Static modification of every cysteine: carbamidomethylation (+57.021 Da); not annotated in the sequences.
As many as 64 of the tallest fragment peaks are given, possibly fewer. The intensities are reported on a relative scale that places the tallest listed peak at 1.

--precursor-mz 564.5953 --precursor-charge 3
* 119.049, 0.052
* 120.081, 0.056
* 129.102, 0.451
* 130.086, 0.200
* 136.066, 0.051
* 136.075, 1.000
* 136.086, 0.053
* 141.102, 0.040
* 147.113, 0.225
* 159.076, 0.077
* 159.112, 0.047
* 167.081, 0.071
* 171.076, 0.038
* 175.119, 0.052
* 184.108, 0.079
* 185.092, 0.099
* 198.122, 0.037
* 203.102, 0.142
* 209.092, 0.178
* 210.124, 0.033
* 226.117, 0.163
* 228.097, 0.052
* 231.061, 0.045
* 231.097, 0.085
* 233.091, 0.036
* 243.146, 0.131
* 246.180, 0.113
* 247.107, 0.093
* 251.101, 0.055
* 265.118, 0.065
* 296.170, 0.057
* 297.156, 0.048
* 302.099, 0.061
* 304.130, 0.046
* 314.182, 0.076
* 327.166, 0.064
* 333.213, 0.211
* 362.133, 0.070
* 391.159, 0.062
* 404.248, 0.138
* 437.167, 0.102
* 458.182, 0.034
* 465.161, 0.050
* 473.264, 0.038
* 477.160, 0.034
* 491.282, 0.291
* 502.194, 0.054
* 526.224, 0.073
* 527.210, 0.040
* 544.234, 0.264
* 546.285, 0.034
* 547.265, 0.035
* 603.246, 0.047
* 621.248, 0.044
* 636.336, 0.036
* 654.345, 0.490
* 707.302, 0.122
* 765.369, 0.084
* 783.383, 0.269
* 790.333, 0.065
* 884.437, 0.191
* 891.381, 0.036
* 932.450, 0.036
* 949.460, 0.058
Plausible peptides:
* NKAN(deam)DYTTEYSASVK (high, 95%)
Formula: C72H110N18O29
Calculated monoisotopic mass: 1690.7686 Da
Mass error: -2.7 ppm
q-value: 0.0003
Measured neutral mass: 1690.764 Da
Residues the ladder does not order: N1-K2, N4-D5
Explained peaks: 129.10 [y1-H2O] | 130.09 [y1-NH3] | 136.08 [imm Y] | 147.11 [y1] | 159.08 [int. SA] | 185.09 [int. TT-H2O] | 203.10 [int. TT] | 226.12 [b2-NH3] | 231.06 [int. N(deam)D] | 231.10 [int. TE] | 233.09 [int. YS-H2O] | 243.15 [b2] | 246.18 [y2] | 247.11 [int. YT-H2O] | 251.10 [int. YS] | 265.12 [int. YT] | 296.17 [b3-H2O] | 297.16 [b3-NH3] | 302.10 [int. AN(deam)D] | 314.18 [b3] | 333.21 [y3] | 404.25 [y4] | 465.16 [int. AN(deam)DY] | 491.28 [y5] | 526.22 [b5-H2O] | 527.21 [b5-NH3] | 544.23 [b5] | 636.34 [y6-H2O] | 654.35 [y6] | 707.30 [b6] | 765.37 [y7-H2O] | 783.38 [y7] | 790.33 [b7-H2O] | 884.44 [y8] | 891.38 [b8-H2O]

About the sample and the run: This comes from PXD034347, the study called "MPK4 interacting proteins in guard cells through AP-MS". The sample under study is from Arabidopsis thaliana. Experimental condition: treatment: bait: anti-FLAG immunoprecipitation; extract: anti-FLAG immunoprecipitate. For digestion, trypsin was used. The mass spectrometer used was Q Exactive, with HCD as the fragmentation method.